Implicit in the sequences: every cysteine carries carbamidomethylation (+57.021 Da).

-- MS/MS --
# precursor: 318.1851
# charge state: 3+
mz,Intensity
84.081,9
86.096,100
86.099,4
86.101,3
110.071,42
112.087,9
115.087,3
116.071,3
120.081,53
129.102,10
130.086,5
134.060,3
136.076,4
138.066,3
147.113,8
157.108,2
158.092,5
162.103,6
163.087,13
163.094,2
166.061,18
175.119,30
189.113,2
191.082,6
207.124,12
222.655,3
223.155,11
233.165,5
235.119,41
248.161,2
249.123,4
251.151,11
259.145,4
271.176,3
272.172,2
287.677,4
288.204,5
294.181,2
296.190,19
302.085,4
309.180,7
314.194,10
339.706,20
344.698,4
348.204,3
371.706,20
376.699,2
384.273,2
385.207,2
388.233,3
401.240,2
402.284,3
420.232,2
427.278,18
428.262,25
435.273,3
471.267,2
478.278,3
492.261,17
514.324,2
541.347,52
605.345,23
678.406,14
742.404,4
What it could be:
#1 IPHLGM(+15.99)LR | 99%
Error: +1.1 ppm; Bonds covered: 6 of 7; Measured neutral mass: 951.533 Da; Order taken from the database: G5-M6
Peak annotations:
- y1, 175.12
- y2, 288.20
- y4, 492.26
- y5, 605.35
- y6, 742.40
- y6(2+), 371.71
- y7(2+), 420.23
- b3, 348.20
- y1-H2O, 157.11
- y1-NH3, 158.09
- y2-NH3, 271.18
- y4-CH4SO, 428.26
- y5-CH4SO, 541.35
- y6-CH4SO, 678.41
- y6-CH4SO(2+), 339.71
- y7-CH4SO(2+), 388.23
- immonium L/I, 86.10
- immonium H, 110.07
- immonium R-NH3, 112.09

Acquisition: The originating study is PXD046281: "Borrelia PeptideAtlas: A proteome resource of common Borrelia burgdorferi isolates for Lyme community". Organism: Borreliella burgdorferi. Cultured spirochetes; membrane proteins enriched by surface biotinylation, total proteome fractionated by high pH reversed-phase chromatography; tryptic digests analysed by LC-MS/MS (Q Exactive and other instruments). Sample conditions: run type: fraction series; strain: B31-5A4; extract: total proteome, high pH reversed-phase fractionation; fraction: fraction 3.